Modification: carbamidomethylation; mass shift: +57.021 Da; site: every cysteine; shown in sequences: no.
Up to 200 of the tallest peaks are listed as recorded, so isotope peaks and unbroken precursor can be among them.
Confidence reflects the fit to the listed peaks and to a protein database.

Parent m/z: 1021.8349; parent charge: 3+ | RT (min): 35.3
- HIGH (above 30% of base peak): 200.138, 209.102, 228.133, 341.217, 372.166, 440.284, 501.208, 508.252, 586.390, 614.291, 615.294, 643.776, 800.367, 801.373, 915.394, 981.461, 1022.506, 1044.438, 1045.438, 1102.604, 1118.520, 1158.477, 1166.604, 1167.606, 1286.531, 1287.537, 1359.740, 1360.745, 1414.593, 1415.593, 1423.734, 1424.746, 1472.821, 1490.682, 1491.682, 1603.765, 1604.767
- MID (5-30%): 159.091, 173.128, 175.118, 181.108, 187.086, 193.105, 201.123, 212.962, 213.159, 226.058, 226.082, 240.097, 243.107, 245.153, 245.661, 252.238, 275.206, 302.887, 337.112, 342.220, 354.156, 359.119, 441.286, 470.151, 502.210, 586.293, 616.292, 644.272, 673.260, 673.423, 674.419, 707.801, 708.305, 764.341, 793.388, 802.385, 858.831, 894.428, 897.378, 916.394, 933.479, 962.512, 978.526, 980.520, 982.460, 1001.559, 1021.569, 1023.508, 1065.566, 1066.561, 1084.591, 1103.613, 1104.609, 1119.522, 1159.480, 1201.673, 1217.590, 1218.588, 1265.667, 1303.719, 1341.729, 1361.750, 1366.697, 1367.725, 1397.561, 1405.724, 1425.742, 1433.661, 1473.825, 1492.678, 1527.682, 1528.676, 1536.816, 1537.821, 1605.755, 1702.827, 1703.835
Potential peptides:
#1 HAYEIWDENQQIIGTVTSGTM[Oxidation]SPTLKK	firm, 99%
Modifications: oxidation on M21; Chemical formula: C134H211N35O45S; Calculated monoisotopic mass: 3062.5019 Da; Mass error: -6.2 ppm; Bonds covered: 19 of 26; Precursor neutral mass: 3062.483 Da; Order taken from the database: H1-A2, G14-T15, G19-M21, P23-L25
Ion assignments: 159.091 imm. W, 173.128 internal TV-CO, 181.108 a2, 201.123 internal TV, 209.102 b2, 243.107 internal NQ, 275.206 y2, 354.156 b3-H2O, 359.119 internal DEN, 372.166 b3, 501.208 b4, 502.210 b4 isotope, 586.293 a5, 586.390 y5, 614.291 b5, 615.294 b5 isotope, 616.292 b5 2nd isotope, 643.776 b10++, 644.272 b10++ isotope, 673.423 y6, 707.801 b11++, 708.305 b11++ isotope, 764.341 b12++, 800.367 b6, 801.373 b6 isotope, 897.378 b7-H2O, 915.394 b7, 916.394 b7 isotope, 978.526 y9, 1001.559 y10-CH4SO, 1044.438 b8, 1045.438 b8 isotope, 1065.566 y10, 1066.561 y10 isotope, 1102.604 y11-CH4SO, 1103.613 y11-CH4SO isotope, 1104.609 y11-CH4SO 2nd isotope, 1158.477 b9, 1159.480 b9 isotope, 1166.604 y11, 1167.606 y11 isotope, 1201.673 y12-CH4SO, 1265.667 y12, 1286.531 b10, 1287.537 b10 isotope, 1359.740 y14-CH4SO, 1360.745 y14-CH4SO isotope, 1361.750 y14-CH4SO 2nd isotope, 1397.561 b11-NH3, 1405.724 y14-H2O, 1414.593 b11, 1415.593 b11 isotope, 1423.734 y14, 1424.746 y14 isotope, 1425.742 y14 2nd isotope, 1472.821 y15-CH4SO, 1473.825 y15-CH4SO isotope, 1527.682 b12, 1528.676 b12 isotope, 1536.816 y15, 1537.821 y15 isotope
Likely co-fragmented peptide: NILVIGSEVHSTGLDMTTR (2+), giving 175.118 y1, 228.133 b2, 341.217 b3, 440.284 b4, 508.252 y4, 793.388 y7, 894.428 y8, 981.461 y9, 1118.520 y10, 1217.590 y11, 1433.661 y13, 1490.682 y14, 1603.765 y15, 1702.827 y16

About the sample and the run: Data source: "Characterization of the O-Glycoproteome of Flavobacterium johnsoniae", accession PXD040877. Derived from Flavobacterium johnsoniae UW101. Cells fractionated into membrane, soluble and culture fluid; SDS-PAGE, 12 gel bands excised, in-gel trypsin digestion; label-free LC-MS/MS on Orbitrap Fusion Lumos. Recorded for this sample: strain: UW101; material: soluble fraction; extract: SDS-PAGE gel bands, trypsin digest. The digestion used trypsin. MS used: Orbitrap Fusion Lumos.